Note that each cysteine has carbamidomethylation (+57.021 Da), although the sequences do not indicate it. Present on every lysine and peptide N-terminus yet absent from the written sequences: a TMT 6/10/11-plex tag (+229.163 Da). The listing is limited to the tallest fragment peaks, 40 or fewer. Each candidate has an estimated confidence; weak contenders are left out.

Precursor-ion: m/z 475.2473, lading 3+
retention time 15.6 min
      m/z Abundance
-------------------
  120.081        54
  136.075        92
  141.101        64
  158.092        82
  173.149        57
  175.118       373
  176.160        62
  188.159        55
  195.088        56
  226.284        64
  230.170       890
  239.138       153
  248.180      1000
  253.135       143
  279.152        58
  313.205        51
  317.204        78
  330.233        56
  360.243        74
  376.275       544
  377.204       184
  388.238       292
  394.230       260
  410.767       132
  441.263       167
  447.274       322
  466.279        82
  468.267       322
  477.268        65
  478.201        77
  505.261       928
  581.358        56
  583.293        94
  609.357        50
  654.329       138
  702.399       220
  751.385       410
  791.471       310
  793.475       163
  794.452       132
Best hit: M(+15.99)QPAPADGHVR
Confidence: 99%
PTMs: oxidation on M1 | Elemental formula: C57[13C]4H99N18[15N]O18S | Calculated mass: 1422.7241 Da | Error: -2.8 ppm | Bonds covered: 7 of 10 | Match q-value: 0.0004 | Precursor neutral mass: 1422.720 Da | Stretches of unproven order: P3-A4, G8-V10
What each peak is: 158.092 (y1-NH3); 175.118 (y1); 230.170 (intact tag); 377.204 (b1); 441.263 (b2-CH4SO); 468.267 (y4); 477.268 (a2); 478.201 (internal-PADGH); 505.261 (b2); 583.293 (y5); 609.357 (b4-CH4SO); 654.329 (y6); 751.385 (y7)

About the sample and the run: The sample originates from Homo sapiens. Experimental condition: strain: SaOS-2; material: osteosarcoma cells; tmt mix: MST4 overexpression and empty vector control, three replicates each. Proteolysis: trypsin. Spectra from Orbitrap Fusion, fragmentation method HCD.